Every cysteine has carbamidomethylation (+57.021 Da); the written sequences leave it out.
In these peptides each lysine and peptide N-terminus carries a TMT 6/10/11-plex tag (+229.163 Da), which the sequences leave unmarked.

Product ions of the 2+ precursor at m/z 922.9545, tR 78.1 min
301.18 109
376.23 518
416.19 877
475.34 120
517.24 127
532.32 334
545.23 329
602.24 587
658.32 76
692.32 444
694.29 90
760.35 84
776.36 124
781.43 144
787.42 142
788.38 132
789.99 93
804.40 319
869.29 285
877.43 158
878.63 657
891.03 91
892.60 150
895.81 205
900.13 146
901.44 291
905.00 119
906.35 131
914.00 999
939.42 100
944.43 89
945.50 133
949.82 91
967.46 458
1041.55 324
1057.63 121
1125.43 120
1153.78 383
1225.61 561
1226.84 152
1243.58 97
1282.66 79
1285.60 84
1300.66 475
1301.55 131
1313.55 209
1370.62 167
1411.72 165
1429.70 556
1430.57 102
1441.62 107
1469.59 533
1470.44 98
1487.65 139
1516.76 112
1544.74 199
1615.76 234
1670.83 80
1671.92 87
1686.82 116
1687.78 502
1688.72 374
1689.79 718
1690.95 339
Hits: {"ADEGW(+15.99)YWCGVK": "leaning, 75%", "anything else": "doubtful, 25%"}
Annotated peaks: 376.23 [y1] | 475.34 [y2] | 532.32 [y3] | 692.32 [y4] | 878.63 [y5] | 1041.55 [y6] | 1243.58 [y7] | 1300.66 [y8] | 1429.70 [y9] | 1544.74 [y10] | 301.18 [b1] | 416.19 [b2] | 545.23 [b3] | 602.24 [b4] | 804.40 [b5] | 967.46 [b6] | 1313.55 [b8] | 1370.62 [b9] | 1469.59 [b10] | 1282.66 [y8-18] | 1411.72 [y9-18] | 517.24 [a3] | 776.36 [a5] | 939.42 [a6] | 1285.60 [a8] | 1441.62 [a10] | 914.00 [precursor-18^2] | 1301.55 [y8 isotope] | 1430.57 [y9 isotope] | 1470.44 [b10 isotope]

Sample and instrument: The sample material stems from Homo sapiens. The sample: material: bronchoalveolar lavage fluid supernatant; mixed groups: active TB pretreatment and end of treatment in one TMT set; extract: albumin and IgG depleted, C18 StageTip fractionated peptides; fraction: fraction 6. Enzyme: trypsin. Setup: Orbitrap Fusion Lumos, CID. The fragment scans are low resolution (about ±0.5 m/z).